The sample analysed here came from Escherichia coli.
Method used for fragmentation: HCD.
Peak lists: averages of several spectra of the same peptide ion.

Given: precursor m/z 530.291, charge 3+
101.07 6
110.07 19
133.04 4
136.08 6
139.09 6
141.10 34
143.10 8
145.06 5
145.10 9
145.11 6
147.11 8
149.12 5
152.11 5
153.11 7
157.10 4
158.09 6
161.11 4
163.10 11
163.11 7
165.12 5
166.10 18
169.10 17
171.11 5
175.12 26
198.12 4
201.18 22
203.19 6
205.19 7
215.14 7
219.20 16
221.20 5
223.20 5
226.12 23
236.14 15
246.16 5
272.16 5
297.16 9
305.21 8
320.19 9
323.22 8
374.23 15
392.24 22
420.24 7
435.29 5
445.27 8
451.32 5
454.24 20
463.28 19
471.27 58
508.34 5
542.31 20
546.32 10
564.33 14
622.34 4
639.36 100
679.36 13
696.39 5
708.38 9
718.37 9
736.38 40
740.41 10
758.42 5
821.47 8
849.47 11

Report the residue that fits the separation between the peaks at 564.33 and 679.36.
Between the peaks lies a gap of 115.03, matching asparagine (N) with deamidation, for which the residue mass is 115.03.

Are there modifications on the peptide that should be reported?
Yes, as follows: an iTRAQ 8-plex tag on the N-terminus and deamidation on N4.

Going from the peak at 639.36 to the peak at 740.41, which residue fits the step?
gap=101.05; residue=threonine (T); residue mass=101.05

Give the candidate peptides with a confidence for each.
[iTRAQ8plex]-SATN[Deamidated]GLTPAPQAR [99%]

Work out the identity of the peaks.
imm Q 101.07, int PA-CO 141.10, y(1)-NH3 158.09, int PA 169.10, int GL 171.11, y(1) 175.12, int PQ-CO 198.12, int LT 215.14, int PQ 226.12, y(4)++ 236.14, y(2) 246.16, int GLT 272.16, int APQ 297.16, cleaved tag 305.21, y(6)++ 320.19, b(1) 392.24, a(2) 435.29, b(2)-H2O 445.27, y(4)-NH3 454.24, b(2) 463.28, y(4) 471.27, y(5) 542.31, b(3)-H2O 546.32, b(3) 564.33, y(6)-NH3 622.34, y(6) 639.36, b(4) 679.36, a(5) 708.38, b(5)-H2O 718.37, b(5) 736.38, y(7) 740.41, a(6) 821.47, b(6) 849.47

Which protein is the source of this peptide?
Formate dehydrogenase-O iron-sulfur subunit (fdoH, P0AAJ5), residues 12 to 24.